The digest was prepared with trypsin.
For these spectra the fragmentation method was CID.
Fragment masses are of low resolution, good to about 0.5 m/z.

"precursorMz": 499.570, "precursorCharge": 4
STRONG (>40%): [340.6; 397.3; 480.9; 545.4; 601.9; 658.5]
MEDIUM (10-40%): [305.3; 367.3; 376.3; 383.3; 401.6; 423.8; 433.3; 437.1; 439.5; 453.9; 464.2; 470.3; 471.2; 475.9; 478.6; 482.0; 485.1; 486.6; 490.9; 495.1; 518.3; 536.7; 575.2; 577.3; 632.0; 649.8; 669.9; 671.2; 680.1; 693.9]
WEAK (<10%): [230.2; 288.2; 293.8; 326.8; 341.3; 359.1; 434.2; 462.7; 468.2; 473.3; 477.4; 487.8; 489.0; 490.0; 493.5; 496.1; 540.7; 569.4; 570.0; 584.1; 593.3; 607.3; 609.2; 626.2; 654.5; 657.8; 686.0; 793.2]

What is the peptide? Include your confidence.
* [+229.1629]-EHLAILENIK[+229.1629]K[+229.1629] (99%)

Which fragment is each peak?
{"545.4": "y5 2+", "601.9": "y6 2+", "397.3": "b5 2+", "340.6": "b4 2+", "658.5": "y7 2+", "480.9": "y4 2+", "367.3": "y2 2+", "453.9": "b6 2+", "518.3": "b7 2+", "693.9": "y8 2+", "305.3": "b3 2+", "376.3": "y1", "632.0": "b9 2+", "468.2": "a2"}

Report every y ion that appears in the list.
y1, y2, y4, y5, y6, y7 and y8.